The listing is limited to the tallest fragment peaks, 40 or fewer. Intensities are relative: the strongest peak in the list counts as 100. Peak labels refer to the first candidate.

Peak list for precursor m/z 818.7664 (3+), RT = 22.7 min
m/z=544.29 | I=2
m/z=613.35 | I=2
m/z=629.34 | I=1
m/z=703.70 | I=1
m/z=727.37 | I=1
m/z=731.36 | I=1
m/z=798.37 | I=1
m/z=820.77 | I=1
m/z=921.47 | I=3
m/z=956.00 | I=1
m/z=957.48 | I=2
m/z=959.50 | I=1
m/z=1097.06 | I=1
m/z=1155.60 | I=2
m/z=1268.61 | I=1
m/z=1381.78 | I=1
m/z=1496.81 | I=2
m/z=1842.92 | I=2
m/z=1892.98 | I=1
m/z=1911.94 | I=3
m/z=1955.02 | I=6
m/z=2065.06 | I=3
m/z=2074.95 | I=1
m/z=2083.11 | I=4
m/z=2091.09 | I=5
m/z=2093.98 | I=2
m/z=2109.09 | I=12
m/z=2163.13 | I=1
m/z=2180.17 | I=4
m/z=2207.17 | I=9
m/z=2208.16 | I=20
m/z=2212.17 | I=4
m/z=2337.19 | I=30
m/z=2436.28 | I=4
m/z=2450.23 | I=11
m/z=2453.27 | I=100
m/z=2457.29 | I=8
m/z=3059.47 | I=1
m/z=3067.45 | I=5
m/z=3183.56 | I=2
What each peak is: 2337.19 is b20; 2208.16 is b19; 2109.09 is b18; 1955.02 is y17; 2091.09 is b18-18; 2083.11 is y18; 2212.17 is y19; 2180.17 is a19; 921.47 is y16^2; 1496.81 is b12; 1155.60 is b9; 544.29 is y5; 613.35 is b5; 1892.98 is b16-18; 1381.78 is b11; 956.00 is b16^2
Rank 1: (+42.01)-SIEKIWAREILDSRGNPTVEV
P(correct): 99%
Precursor error: -5.7 ppm; Bonds covered: 11 of 20; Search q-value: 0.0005; Species: Mus musculus; Precursor neutral mass: 2453.277 Da

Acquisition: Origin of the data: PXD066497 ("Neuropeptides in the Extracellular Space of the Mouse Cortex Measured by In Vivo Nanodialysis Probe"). This one is from Mus musculus. Dialysate: collected in capillaries, C18 ZipTip cleanup. Tissue: three-step extraction (water, acidified acetone, 0.25% formic acid). nanoElute C18 column (75 µm x 150 mm), 0.1% formic acid/acetonitrile gradient, timsTOF Pro, DDA-PASEF or PRM-PASEF. No enzymatic digestion preceded the measurement of these peptides. Mass spectrometer: timsTOF Pro.